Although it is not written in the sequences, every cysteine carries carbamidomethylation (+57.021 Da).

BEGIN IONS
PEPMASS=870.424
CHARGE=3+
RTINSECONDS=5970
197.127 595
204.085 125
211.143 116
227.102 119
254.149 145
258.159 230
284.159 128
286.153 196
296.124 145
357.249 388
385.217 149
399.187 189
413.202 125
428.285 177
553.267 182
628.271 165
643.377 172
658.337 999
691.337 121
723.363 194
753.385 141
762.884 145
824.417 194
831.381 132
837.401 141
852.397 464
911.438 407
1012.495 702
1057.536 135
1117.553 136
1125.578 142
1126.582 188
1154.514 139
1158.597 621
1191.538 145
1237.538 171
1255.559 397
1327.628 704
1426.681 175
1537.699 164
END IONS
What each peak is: y3 at 357.249 | y4 at 428.285 | y6 at 643.377 | y10 at 1057.536 | y11 at 1158.597 | b10 at 1154.514 | b11 at 1255.559 | b11++ at 628.271 | b6-NH3 at 691.337 | b11-H2O at 1237.538 | int DTPV at 413.202
Match: KGIYVM[Oxidation]ESDDTPVTDADLSQAPIK
Confidence: fairly confident
Monoisotopic mass: 2608.2578 Da | Backbone bonds with an ion: 7 of 23 | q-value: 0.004 | Measured neutral mass: 2608.250 Da | Residues whose order the peaks leave open: K1-D10, P12-V13, D15-L18, S19-Q20, P22-K24

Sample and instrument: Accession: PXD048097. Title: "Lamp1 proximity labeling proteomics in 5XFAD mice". Sampled organism(s): Mus musculus. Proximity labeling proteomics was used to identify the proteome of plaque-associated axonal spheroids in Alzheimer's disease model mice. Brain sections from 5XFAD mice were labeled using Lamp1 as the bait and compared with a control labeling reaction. Experimental condition: treatment: proximity labeling with Lamp1 bait. Proteins were digested with trypsin. Which instrument and fragmentation? Q Exactive and HCD.